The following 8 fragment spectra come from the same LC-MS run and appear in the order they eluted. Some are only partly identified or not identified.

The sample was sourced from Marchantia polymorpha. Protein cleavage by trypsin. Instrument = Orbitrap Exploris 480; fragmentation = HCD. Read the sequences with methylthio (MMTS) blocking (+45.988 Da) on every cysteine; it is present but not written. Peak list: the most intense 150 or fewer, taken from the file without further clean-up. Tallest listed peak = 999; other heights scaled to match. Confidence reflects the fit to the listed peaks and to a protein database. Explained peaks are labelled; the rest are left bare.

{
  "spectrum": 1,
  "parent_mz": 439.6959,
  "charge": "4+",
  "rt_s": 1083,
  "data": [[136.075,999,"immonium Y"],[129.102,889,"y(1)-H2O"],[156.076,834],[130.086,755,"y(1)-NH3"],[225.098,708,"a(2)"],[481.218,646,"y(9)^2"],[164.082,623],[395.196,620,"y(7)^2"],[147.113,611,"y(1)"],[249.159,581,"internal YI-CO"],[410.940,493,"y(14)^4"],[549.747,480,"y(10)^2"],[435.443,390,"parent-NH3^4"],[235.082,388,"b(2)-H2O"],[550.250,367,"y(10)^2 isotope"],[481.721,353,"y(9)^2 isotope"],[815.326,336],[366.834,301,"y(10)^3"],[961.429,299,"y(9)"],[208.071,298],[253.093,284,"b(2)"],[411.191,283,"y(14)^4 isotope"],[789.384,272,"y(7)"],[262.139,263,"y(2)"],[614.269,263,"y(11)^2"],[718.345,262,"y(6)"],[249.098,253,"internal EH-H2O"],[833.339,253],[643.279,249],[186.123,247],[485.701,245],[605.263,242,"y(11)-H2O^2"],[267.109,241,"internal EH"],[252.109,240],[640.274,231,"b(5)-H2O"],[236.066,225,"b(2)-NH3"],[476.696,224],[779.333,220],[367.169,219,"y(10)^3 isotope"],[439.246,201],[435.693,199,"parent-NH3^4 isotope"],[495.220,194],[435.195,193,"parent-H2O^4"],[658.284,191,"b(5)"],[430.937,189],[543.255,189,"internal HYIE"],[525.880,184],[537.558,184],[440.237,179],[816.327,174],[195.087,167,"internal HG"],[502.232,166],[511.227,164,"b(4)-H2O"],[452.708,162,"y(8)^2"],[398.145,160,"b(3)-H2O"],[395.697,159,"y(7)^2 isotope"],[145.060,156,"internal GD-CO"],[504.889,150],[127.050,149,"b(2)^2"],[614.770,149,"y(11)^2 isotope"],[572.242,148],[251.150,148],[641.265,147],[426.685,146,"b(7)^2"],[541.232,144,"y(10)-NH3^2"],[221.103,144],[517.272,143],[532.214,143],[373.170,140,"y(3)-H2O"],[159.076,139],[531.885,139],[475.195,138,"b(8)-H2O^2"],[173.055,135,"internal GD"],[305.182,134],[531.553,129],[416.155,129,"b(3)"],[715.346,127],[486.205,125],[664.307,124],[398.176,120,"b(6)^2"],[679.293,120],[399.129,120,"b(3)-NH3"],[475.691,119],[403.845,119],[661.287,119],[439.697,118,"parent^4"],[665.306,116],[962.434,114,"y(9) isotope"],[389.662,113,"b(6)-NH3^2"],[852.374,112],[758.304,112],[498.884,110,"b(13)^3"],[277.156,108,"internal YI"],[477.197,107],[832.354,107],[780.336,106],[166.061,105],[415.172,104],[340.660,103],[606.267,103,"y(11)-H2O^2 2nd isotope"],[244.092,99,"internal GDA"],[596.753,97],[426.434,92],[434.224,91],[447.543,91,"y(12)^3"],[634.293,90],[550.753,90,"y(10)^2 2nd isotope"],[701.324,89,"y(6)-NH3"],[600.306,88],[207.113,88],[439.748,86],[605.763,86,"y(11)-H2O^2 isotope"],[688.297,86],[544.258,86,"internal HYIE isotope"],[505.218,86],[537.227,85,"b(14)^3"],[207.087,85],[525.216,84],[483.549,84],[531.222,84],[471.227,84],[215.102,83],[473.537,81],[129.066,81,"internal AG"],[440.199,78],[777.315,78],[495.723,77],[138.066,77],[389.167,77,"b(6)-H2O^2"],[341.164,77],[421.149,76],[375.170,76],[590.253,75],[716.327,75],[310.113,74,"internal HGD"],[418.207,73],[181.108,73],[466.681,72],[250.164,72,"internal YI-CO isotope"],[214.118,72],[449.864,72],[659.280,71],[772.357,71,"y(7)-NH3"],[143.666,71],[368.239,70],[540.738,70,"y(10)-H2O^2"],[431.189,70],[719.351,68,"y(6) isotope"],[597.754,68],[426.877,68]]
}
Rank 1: N(deam)HYIEHGDAGNREDK
Estimated confidence: 98%
Next best: n/a
Chemical formula: C72H106N24O28; Precursor error: -3.6 ppm; Precursor neutral mass: 1754.754 Da

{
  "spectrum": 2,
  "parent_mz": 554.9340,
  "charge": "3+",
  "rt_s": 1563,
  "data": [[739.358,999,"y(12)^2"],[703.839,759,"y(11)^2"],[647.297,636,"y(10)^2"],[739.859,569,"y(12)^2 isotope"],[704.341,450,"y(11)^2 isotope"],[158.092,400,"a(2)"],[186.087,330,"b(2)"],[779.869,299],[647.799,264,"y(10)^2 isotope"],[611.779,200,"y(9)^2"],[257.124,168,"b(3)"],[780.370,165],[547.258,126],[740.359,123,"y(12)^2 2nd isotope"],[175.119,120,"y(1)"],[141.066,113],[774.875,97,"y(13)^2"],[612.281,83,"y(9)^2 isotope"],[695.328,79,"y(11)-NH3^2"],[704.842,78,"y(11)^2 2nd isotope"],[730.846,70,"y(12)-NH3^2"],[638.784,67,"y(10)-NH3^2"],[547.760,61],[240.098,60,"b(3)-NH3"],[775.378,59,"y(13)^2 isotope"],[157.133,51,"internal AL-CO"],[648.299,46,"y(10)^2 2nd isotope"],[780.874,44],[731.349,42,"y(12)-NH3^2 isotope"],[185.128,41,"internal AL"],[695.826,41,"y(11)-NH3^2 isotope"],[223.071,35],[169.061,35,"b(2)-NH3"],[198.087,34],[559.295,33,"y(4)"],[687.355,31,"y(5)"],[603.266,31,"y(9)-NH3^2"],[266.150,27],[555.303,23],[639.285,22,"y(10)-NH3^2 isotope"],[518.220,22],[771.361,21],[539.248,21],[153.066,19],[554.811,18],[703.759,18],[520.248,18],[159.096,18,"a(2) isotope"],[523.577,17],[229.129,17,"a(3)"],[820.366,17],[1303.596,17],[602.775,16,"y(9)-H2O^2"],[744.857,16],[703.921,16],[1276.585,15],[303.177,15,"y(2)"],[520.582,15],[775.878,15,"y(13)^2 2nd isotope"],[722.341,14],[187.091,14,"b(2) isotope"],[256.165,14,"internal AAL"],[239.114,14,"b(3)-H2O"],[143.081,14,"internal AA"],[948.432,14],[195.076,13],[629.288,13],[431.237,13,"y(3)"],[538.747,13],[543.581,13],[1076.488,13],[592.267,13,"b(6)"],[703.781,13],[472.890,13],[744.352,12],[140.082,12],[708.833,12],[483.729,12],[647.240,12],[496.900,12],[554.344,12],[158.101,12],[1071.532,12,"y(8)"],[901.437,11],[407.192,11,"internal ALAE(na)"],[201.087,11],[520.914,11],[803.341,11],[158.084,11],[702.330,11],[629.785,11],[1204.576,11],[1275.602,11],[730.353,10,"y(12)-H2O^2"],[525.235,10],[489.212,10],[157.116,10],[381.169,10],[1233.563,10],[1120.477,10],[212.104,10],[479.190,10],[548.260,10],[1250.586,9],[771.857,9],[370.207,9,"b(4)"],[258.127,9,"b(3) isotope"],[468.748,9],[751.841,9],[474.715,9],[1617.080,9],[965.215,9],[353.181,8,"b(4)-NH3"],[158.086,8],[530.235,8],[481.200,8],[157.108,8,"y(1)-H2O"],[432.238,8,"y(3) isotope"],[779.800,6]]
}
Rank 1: NAALAEQQQQQQQR with a sodium ion in place of a proton (+21.982 Da); the site is not settled
Estimated confidence: 90%
Next best: n/a
Precursor neutral mass: 1661.780 Da

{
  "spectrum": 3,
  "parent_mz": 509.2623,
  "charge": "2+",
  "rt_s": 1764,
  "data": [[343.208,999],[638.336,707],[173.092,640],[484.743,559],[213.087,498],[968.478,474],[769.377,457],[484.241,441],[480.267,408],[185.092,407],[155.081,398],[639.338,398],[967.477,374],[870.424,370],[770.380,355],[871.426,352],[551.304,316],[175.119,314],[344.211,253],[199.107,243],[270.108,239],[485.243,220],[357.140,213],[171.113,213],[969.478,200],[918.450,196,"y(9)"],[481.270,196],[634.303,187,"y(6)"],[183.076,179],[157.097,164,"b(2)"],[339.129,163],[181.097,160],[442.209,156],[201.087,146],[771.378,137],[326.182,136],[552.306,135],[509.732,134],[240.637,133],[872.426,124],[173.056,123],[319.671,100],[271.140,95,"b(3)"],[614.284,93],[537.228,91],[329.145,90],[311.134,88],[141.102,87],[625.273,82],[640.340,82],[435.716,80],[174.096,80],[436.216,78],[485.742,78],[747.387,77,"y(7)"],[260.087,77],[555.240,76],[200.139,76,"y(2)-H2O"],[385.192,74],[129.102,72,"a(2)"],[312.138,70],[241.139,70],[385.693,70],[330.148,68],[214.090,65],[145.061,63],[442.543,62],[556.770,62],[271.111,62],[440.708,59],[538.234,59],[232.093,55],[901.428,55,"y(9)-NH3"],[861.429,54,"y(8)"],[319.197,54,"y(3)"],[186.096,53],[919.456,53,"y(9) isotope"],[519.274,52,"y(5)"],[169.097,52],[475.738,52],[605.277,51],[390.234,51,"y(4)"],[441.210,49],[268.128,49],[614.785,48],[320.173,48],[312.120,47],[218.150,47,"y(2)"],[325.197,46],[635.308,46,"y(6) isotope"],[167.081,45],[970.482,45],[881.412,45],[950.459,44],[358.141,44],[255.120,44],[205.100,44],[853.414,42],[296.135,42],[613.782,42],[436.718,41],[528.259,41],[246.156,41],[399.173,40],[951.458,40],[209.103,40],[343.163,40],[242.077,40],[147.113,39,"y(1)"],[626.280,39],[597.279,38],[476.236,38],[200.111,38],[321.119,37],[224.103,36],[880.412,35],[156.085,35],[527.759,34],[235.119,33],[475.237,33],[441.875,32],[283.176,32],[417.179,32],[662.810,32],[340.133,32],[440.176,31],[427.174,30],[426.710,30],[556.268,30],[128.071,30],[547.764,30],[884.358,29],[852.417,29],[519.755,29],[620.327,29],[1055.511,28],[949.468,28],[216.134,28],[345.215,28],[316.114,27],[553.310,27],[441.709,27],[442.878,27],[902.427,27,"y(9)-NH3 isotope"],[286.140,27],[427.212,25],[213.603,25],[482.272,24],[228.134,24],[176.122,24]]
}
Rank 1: VGNIDEATAK
Estimated confidence: 90%
Next best: n/a
Chemical formula: C42H72N12O17; Precursor error: -3.7 ppm; Precursor neutral mass: 1016.510 Da

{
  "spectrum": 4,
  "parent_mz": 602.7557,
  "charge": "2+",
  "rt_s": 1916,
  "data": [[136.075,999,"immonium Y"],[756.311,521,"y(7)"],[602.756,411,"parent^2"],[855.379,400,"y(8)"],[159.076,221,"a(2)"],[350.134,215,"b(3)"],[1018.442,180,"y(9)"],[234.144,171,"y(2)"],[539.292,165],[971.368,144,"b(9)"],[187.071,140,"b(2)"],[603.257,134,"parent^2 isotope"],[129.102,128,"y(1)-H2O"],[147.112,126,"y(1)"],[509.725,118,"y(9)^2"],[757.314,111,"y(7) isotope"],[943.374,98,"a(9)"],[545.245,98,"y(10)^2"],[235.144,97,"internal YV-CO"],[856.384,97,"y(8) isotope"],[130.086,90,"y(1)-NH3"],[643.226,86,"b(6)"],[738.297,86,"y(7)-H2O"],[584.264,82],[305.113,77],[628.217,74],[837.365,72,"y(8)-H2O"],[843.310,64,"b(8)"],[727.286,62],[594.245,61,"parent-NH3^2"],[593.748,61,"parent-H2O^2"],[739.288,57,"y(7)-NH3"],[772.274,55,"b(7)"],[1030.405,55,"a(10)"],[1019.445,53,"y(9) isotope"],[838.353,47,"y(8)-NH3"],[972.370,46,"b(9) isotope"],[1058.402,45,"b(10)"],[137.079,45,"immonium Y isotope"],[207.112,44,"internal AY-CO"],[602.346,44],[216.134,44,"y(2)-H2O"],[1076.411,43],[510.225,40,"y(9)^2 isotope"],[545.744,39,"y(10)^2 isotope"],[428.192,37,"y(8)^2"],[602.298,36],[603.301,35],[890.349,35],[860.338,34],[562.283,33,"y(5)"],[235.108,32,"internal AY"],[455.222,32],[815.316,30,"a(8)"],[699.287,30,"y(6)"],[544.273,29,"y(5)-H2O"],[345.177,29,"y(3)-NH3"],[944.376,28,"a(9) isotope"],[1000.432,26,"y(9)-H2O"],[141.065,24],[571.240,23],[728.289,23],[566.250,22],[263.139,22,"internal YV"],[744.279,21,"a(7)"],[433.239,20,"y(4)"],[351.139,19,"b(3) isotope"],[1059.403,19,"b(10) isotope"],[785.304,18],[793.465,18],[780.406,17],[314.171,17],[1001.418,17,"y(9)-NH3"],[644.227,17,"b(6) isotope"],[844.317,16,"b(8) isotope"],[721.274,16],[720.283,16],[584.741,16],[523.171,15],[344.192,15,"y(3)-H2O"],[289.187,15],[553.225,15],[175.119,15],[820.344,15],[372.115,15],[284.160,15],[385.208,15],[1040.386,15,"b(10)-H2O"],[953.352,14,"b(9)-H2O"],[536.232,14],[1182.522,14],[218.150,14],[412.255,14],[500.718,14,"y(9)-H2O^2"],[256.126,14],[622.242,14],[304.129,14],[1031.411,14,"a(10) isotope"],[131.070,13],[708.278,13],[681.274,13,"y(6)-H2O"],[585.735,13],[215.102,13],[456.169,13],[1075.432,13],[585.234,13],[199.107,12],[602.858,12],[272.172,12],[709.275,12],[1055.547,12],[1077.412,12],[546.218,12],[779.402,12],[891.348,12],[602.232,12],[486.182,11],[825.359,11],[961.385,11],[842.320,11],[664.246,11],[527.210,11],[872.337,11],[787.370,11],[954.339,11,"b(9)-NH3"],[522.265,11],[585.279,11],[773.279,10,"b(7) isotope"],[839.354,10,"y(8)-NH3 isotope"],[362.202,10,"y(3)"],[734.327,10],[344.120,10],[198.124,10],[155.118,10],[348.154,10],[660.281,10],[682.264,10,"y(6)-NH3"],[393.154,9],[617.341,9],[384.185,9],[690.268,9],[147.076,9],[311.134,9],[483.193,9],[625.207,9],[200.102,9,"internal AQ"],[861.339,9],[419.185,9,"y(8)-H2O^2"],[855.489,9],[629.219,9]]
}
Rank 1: DAYVGDEAQSK and a sodium ion in place of a proton (+21.982 Da), position not fixed by the fragments
Estimated confidence: 90%
Next best: n/a
Precursor neutral mass: 1203.497 Da

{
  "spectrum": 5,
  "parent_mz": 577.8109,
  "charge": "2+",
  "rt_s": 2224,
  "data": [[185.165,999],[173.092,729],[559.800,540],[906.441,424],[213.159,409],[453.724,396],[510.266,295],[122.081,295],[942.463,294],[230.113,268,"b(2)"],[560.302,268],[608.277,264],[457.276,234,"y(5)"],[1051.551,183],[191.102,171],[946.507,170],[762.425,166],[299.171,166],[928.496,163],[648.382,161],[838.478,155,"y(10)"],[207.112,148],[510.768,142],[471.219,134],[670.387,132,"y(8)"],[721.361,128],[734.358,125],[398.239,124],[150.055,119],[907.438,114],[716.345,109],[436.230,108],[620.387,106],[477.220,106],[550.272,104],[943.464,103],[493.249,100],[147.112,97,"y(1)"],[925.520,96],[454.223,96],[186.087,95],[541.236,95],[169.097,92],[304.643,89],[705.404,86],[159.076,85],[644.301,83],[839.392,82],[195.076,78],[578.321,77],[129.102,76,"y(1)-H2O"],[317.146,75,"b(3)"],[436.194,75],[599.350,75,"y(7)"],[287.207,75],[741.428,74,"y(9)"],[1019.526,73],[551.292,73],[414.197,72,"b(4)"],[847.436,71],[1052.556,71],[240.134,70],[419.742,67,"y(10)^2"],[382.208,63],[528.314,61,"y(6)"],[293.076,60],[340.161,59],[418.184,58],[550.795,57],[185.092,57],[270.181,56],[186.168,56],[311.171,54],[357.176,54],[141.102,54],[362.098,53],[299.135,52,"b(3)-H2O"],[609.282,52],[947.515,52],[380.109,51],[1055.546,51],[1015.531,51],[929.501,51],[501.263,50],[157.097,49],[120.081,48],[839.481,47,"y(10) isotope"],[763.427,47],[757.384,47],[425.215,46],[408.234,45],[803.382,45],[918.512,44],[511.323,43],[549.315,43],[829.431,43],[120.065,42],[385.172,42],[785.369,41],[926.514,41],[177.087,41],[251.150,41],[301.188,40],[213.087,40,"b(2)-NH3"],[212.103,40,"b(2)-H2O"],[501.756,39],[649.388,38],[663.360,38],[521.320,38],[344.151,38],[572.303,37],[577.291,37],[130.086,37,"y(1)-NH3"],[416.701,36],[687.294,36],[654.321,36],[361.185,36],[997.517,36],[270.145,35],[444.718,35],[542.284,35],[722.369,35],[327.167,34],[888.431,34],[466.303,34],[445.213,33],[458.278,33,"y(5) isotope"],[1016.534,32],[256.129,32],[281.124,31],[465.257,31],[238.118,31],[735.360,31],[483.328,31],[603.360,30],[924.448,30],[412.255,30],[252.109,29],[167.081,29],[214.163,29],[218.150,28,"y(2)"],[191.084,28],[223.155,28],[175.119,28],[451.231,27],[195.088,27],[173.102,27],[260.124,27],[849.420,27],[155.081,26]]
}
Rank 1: TQSPAAAAPAAAK
Estimated confidence: 90%
Next best: n/a
Chemical formula: C49H83N15O17; Precursor error: -1.6 ppm; Precursor neutral mass: 1153.607 Da

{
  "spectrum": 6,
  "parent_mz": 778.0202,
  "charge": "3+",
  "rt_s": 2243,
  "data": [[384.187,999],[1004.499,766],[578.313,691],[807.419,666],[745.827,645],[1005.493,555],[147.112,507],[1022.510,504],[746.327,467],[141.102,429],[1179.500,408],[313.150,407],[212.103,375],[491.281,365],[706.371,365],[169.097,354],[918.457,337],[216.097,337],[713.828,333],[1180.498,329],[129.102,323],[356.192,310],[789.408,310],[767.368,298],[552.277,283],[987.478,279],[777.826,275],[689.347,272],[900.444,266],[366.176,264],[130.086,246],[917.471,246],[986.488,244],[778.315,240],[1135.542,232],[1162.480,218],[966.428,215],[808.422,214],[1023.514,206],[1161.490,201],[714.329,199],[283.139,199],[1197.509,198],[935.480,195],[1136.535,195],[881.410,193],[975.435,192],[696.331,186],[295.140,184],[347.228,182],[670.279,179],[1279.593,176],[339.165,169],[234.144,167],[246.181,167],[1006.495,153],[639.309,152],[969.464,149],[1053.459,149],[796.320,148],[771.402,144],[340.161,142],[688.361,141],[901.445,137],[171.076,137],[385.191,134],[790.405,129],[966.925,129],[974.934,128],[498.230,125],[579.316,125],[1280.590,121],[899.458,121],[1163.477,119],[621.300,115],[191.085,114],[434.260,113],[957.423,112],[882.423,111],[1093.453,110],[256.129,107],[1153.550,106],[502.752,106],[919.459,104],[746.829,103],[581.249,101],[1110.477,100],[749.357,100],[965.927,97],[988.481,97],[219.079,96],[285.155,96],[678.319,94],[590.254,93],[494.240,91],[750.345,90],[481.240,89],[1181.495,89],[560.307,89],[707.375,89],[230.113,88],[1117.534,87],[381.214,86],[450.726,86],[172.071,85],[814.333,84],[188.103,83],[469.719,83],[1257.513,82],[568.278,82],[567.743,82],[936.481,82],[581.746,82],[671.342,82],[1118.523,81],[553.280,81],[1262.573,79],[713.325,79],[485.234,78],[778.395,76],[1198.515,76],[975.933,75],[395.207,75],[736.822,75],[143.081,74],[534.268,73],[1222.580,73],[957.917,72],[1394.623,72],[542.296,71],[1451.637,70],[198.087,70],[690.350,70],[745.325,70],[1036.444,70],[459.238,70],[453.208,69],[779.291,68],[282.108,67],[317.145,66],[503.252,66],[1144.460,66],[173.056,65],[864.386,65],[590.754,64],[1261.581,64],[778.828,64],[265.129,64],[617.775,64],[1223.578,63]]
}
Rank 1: unidentified
Precursor neutral mass: 2331.039 Da

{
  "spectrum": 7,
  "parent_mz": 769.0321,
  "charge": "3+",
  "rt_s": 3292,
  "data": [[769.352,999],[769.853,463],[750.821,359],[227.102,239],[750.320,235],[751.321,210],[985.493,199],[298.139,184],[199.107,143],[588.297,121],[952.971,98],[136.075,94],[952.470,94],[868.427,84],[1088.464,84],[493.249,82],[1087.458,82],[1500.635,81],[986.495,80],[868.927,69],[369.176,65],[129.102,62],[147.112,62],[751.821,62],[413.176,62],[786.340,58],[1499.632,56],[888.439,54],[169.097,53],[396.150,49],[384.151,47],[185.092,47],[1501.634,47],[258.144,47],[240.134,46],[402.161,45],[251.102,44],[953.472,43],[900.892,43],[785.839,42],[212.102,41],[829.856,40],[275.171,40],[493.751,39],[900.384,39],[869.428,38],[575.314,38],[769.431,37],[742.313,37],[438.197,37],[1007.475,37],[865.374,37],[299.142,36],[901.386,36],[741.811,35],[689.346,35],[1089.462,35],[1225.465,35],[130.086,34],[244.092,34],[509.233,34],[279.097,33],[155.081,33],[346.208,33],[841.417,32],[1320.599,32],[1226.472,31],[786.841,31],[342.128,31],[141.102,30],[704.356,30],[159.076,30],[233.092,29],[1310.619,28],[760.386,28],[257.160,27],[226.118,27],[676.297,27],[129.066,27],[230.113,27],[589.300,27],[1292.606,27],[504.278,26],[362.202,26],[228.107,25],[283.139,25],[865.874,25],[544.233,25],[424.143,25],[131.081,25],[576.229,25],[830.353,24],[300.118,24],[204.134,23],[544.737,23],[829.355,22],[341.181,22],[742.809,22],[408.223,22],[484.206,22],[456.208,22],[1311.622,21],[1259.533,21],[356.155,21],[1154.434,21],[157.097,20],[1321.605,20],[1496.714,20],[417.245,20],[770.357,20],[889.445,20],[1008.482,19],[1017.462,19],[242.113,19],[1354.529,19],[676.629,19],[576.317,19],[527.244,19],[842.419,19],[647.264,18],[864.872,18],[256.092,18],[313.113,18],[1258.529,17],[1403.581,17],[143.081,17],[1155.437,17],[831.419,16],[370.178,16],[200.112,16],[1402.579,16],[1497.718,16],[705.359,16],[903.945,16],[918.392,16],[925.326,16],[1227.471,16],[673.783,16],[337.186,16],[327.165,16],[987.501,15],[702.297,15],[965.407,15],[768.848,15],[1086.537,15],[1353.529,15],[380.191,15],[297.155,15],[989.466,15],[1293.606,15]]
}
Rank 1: none found
Precursor neutral mass: 2304.074 Da

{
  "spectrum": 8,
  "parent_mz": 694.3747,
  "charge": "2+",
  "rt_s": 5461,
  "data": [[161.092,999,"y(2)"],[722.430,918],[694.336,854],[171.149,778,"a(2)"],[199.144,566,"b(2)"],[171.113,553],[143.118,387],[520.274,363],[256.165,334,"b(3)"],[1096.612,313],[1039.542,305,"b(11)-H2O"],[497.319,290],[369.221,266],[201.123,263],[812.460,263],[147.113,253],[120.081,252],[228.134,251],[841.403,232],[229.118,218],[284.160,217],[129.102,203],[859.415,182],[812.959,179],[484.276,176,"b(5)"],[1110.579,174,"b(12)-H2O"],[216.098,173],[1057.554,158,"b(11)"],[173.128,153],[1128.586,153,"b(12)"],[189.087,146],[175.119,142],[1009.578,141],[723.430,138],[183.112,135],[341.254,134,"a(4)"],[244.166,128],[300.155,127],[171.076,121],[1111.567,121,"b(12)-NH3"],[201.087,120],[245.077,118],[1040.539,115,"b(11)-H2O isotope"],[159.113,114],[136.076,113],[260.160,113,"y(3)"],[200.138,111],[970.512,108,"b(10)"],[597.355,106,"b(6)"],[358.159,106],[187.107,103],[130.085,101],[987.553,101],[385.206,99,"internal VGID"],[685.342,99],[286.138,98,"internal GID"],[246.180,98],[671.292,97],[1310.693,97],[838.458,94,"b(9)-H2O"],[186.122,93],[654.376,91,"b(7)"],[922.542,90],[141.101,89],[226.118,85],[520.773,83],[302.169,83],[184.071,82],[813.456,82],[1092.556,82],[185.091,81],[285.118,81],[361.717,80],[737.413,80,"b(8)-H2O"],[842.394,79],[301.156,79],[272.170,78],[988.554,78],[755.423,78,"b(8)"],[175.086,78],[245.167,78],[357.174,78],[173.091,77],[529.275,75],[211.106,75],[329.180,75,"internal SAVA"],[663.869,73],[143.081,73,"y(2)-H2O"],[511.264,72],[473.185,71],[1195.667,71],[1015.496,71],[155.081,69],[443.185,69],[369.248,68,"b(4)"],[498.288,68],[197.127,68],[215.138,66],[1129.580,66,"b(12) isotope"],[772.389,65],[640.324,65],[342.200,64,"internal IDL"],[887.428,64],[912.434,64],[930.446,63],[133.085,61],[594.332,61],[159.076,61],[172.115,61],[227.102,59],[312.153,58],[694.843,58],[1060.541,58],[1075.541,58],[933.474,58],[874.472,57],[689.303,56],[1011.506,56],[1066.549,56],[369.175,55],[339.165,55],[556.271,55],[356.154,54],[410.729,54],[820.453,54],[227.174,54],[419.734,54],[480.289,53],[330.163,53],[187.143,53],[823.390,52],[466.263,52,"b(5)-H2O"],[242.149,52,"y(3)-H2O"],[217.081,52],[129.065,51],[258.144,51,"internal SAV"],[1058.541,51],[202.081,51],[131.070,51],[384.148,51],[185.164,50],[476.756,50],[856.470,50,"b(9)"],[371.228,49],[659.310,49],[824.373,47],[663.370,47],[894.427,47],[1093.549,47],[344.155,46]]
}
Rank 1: VVGIDLGTTNSAVAA
Estimated confidence: 99%
Next best: n/a
Chemical formula: C59H102N16O22; Precursor error: -0.4 ppm; Precursor neutral mass: 1386.735 Da